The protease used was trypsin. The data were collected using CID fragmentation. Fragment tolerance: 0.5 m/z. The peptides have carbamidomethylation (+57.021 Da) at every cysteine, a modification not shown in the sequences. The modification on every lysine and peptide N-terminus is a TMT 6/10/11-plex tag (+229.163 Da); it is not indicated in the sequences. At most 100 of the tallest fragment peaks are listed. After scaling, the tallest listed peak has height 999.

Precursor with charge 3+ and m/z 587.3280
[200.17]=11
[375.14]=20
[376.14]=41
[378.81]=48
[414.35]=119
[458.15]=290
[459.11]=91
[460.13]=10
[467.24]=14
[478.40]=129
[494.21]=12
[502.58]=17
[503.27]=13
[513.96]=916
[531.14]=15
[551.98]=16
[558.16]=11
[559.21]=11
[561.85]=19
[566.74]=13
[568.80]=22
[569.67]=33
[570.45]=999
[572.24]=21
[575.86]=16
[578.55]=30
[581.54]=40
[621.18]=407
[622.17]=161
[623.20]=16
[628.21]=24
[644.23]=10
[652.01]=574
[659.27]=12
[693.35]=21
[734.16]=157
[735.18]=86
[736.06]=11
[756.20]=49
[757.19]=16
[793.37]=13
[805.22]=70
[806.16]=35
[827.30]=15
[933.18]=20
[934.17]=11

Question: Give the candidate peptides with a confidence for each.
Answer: VEGLQAQALYPWR
Confidence in the match: 99%
Lower-ranked matches: n/a

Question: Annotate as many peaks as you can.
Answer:
y4 621.18
y5 734.16
y6 805.22
b4 628.21
b5 756.20
b6^2 414.35
b7^2 478.40
b8^2 513.96
b9^2 570.45
y3 or b2 458.15
y11^2 or b10^2 652.01
y4+i 622.17
y5+i 735.18
b5+i 757.19
y6+i 806.16

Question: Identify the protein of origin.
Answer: Intersectin-1 (Itsn1, Q9Z0R4), residues 906 to 918.